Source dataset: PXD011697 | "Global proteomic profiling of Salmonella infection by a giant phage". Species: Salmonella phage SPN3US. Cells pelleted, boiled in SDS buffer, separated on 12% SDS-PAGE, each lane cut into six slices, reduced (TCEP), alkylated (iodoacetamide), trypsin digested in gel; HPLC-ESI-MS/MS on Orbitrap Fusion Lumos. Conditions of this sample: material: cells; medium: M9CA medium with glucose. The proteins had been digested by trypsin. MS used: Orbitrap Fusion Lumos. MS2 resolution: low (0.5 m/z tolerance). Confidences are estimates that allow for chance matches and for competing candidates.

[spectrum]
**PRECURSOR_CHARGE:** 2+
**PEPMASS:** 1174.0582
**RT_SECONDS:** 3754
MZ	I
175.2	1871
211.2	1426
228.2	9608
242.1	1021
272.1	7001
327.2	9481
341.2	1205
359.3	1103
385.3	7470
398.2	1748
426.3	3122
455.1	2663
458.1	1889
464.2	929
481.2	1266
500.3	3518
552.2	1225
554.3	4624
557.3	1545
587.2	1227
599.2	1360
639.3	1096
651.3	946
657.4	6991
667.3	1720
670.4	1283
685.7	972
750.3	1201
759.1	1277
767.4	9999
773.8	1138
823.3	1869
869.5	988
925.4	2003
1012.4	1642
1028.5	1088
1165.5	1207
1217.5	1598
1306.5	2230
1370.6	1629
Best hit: VQVVMSDM(ox)APNM(ox)SGTPAVDIPR
P(correct): 0.95
Elemental formula: C97H163N27O34S3; Calculated monoisotopic mass: 2346.1018 Da; Error: +0.0 ppm; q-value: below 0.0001; Neutral mass: 2346.102 Da
Ions assigned: 175.2 (y1); 272.1 (y2); 385.3 (y3); 500.3 (y4); 599.2 (y5); 670.4 (y6); 767.4 (y7); 925.4 (y9); 1012.4 (y10); 1370.6 (y13); 228.2 (b2); 327.2 (b3); 426.3 (b4); 557.3 (b5); 211.2 (b2-NH3)